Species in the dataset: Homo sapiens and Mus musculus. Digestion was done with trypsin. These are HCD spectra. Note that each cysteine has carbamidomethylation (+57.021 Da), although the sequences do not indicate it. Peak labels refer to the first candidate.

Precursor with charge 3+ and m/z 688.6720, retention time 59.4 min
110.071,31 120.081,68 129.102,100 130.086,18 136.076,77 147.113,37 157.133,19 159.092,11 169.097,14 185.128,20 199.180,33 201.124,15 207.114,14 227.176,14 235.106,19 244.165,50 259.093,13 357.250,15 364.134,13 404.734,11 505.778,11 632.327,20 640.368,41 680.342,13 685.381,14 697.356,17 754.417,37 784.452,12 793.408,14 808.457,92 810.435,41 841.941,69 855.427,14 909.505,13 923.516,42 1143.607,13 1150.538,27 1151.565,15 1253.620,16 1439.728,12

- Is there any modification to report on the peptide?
  Yes, list oxidation on M3.

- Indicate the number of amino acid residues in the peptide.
  19 residues in total.

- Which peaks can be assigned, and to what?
  147.11 is y1 +K, 244.17 is y2 +P, 357.25 is y3 +L, 685.38 is y6 +DVN, 784.45 is y7 +V, 505.78 is y9++ +PE, 1253.62 is y12 +GEG, 793.41 is y15++ +GFK, 841.94 is y16++ +P, 235.11 is b2 +FS, 129.10 is y1-H2O, 130.09 is y1-NH3, 364.13 is b3-H2O, 207.11 is a2, 120.08 is imm. F

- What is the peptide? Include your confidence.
  FSM(+15.99)PGFKGEGPEVDVNLPK
Confidence: near certain
Probable co-eluting peptide: DLKPENLLYATPAPDAPLK, 3+, precursor 689.38. Ions: 640.37 is y6, 808.46 is y8, 810.44 is b7, 909.51 is y9, 923.52 is b8, 1143.61 is y11